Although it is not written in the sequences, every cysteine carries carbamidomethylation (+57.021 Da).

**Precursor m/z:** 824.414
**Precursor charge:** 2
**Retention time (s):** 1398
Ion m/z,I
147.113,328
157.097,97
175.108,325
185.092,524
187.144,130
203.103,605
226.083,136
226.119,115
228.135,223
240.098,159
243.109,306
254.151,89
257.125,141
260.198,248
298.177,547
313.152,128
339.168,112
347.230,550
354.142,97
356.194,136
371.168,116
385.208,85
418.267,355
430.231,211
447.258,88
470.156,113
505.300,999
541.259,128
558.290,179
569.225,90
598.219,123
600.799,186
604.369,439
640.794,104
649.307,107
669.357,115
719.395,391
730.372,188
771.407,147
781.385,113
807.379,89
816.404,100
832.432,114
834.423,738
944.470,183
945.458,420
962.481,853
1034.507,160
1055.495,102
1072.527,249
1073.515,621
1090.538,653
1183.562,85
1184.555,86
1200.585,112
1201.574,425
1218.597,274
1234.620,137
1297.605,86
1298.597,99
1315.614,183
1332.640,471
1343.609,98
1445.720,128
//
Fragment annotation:
mz,ion
147.113,y1
175.108,a2
185.092,b2-H2O
203.103,b2
228.135,int LN
243.109,int NQ
257.125,int QQ
260.198,y2
298.177,b3-H2O
347.230,y3
356.194,int LNQ
371.168,int NQQ
418.267,y4
430.231,b4
505.300,y5
541.259,b5-NH3
558.290,b5
600.799,y11-H2O++
604.369,y6
719.395,y7
834.423,y8
944.470,y9-H2O
945.458,y9-NH3
962.481,y9
1072.527,y10-H2O
1073.515,y10-NH3
1090.538,y10
1200.585,y11-H2O
1201.574,y11-NH3
1218.597,y11
1315.614,y12-NH3
1332.640,y12
1445.720,y13
Top hit: TTLNQQQDDVSASLK - 99%
Mods: none
Calculated monoisotopic mass: 1646.8111 Da
Observed mass: 1646.813 Da
Residues the ladder does not order: none

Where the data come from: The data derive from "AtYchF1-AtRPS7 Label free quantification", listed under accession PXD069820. Sample origin: Arabidopsis thaliana. The enzyme used for digestion was trypsin. The peptide ions were fragmented by HCD; the mass spectrometer was Orbitrap Fusion Lumos.